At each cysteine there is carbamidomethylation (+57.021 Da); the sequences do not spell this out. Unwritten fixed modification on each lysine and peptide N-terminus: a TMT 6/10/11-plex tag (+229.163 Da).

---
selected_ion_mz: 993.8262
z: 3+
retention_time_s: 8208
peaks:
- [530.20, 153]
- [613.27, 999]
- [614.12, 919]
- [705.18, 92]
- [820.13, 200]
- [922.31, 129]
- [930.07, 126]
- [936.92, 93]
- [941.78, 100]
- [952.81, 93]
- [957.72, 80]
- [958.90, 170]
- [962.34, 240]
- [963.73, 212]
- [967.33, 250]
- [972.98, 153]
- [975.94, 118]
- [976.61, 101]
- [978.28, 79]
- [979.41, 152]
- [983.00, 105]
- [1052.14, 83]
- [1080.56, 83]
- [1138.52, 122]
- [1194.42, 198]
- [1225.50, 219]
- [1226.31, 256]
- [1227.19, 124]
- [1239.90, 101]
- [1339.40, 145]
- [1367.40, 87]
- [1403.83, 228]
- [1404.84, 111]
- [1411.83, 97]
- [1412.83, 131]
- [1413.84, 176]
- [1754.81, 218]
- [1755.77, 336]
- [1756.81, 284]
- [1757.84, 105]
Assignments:
530.20 → y4
613.27 → y8²⁺
705.18 → b4
820.13 → b5 or b12²⁺
1052.14 → b7
1080.56 → y16²⁺
1138.52 → y17²⁺
1225.50 → y8 or b17²⁺
1754.81 → b13
Matches:
  CLSDDMTLSNLCDPQLKPEER | probable
Modifications: only the fixed ones
Formula: C118[13C]8H209N31[15N]2O43S3
Precursor error: +0.5 ppm
Source protein: Thrombospondin type-1 domain-containing protein 4 (THSD4, Q6ZMP0)
Species: Homo sapiens
Observed mass: 2978.457 Da

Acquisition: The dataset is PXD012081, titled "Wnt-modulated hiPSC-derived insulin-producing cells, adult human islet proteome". The sample analysed here came from Homo sapiens. Conditions of this sample: run type: fraction series; material: hiPSC-derived pancreatic endocrine cells and adult pancreatic islets (mixed in TMT pool); extract: basic pH reversed-phase peptide fraction. Digestion was done with trypsin. These are CID spectra acquired on Orbitrap Fusion. Fragment tolerance: 0.5 m/z.